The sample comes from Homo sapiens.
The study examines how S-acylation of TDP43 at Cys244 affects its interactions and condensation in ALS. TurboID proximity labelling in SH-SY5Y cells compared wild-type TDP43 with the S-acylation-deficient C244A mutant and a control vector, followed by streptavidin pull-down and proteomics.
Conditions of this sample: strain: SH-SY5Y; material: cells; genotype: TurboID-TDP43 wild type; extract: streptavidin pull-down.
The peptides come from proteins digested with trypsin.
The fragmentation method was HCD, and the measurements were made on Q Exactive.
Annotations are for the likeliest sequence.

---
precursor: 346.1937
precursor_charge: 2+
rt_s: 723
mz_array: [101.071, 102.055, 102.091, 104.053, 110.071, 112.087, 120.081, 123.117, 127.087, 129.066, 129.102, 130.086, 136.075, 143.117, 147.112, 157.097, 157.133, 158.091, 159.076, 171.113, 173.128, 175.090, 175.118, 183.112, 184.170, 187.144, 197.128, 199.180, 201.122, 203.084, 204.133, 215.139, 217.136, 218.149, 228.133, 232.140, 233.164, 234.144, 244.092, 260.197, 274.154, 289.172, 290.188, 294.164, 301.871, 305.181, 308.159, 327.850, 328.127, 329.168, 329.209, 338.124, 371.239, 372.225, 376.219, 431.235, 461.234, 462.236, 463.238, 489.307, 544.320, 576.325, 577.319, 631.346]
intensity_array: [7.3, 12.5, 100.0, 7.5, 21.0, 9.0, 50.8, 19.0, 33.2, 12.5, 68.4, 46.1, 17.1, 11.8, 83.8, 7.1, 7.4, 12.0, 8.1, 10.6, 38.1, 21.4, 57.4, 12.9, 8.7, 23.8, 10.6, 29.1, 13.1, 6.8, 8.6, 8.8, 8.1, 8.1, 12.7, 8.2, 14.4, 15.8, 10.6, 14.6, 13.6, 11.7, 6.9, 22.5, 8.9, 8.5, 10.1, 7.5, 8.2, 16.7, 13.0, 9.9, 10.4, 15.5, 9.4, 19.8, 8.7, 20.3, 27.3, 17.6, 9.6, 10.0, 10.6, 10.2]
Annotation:
mz,ion
104.05,imm(M)
129.10,y1-H2O
130.09,y1-NH3
147.11,y1
175.09,a2
203.08,b2
234.14,y2
305.18,y3
376.22,y4
489.31,y5
First choice: AMLAASK (confidence 99%)
Elemental formula: C29H54N8O9S | Mass error: -0.9 ppm | Explained intensity: 24% | Observed mass: 690.373 Da | Order not fixed by the main ion series: A1-M2